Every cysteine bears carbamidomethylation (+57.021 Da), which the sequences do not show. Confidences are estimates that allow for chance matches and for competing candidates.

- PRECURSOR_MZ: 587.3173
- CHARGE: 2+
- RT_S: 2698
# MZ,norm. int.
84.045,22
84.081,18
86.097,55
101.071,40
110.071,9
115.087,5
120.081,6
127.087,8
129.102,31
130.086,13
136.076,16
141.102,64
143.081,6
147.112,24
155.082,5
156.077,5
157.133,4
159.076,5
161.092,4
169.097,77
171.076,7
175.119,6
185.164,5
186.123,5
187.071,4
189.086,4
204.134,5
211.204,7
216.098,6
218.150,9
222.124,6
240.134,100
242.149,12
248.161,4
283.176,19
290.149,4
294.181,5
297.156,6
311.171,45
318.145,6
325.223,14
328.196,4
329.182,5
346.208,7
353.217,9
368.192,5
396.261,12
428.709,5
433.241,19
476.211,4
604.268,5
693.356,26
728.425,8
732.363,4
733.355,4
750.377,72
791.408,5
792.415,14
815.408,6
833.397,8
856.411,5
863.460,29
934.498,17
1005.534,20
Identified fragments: 147.112 is y1; 218.150 is y2; 346.208 is y3; 433.241 is y4; 693.356 is y6; 750.377 is y7; 863.460 is y8; 934.498 is y9; 1005.534 is y10; 169.097 is b2; 240.134 is b3; 311.171 is b4; 129.102 is y1-H2O; 130.086 is y1-NH3; 328.196 is y3-H2O; 329.182 is y3-NH3; 732.363 is y7-H2O; 733.355 is y7-NH3; 222.124 is b3-H2O; 141.102 is a2; 283.176 is a4; 115.087 is internal AA-CO; 127.087 is internal GP-CO; 143.081 is internal AA; 155.082 is internal GP; 216.098 is internal SQ; 242.149 is internal AIG; 318.145 is internal GPY; 353.217 is internal PAAI; 476.211 is internal PYSQ; 84.045 is Imm-Q-NH3; 84.081 is Imm-K-NH3; 86.097 is Imm-L/I; 101.071 is Imm-Q; 136.076 is Imm-Y
Putative peptide: APAAIGPYSQAK
Probability: 99%
Other possibilities: none
Modifications: none
Elemental formula: C53H84N14O16
Precursor error: +0.9 ppm
Share of listed intensity explained: 82%
Bond coverage: 9 of 11
Measured neutral mass: 1172.620 Da
Stretches of unproven order: A1-P2, P7-Y8

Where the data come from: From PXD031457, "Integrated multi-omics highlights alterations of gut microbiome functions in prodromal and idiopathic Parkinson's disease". Multi-omics study (metagenomics, metatranscriptomics, metabolomics and metaproteomics) of fecal microbiomes from people with Parkinson's disease, people with idiopathic REM sleep behaviour disorder (a prodrome of Parkinson's disease) and healthy controls. These runs are label-free metaproteomics of stool samples, aimed at functional differences of the gut microbiome between the groups. The sample: organism: human gut metagenome; material: feces. Protease for the digest: trypsin. The instrument used was Q Exactive HF.